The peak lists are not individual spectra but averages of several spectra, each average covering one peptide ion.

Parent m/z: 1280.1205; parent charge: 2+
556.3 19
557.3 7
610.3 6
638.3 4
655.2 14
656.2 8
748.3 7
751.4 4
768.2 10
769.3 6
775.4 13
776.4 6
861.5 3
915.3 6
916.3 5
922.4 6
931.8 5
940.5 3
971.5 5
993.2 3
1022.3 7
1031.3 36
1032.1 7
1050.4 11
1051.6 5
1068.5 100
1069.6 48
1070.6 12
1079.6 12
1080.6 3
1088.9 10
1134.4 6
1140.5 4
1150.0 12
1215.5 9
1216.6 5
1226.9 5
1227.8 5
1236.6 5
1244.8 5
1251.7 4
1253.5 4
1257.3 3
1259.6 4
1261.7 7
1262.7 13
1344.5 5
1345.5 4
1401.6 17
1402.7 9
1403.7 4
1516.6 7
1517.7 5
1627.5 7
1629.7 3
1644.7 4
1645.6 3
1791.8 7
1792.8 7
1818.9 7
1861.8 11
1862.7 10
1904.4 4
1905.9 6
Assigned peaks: 775.4 y7; 971.5 y9 +PV; 1068.5 y10 +P; 1215.5 y11 +F; 1401.6 y13 +DA; 1516.6 y14 +D; 1644.7 y15 +Q; 1791.8 y16 +F; 1031.3 y19^2 +GVL; 556.3 b5; 655.2 b6 +V; 768.2 b7 +L; 915.3 b8 +F; 1344.5 b12; 1050.4 y10-18; 638.3 b6-17; 751.4 b7-17; 1140.5 b10-18; 557.3 b5 M+1; 769.3 b7 M+1; 776.4 y7 M+1; 1069.6 y10 M+1; 1216.6 y11 M+1; 1345.5 b12 M+1; 1402.7 y13 M+1; 1517.7 y14 M+1; 1645.6 y15 M+1; 1792.8 y16 M+1
Matches:
1) C(pyrocam)LQNGVLFQDDAFPPVSHSLGFK (99%)
PTMs: cyclised carbamidomethylation on C1; Theoretical neutral mass: 2558.2264 Da; Backbone bonds with an ion: 11 of 22; Protein's organism: Rattus norvegicus; Order not shown by the fragments: C1-N4, D11-A12, P15-V16, S17-K23

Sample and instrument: The sample was prepared from Rattus norvegicus. These are CID spectra. Fragment m/z values are accurate only to about 0.5.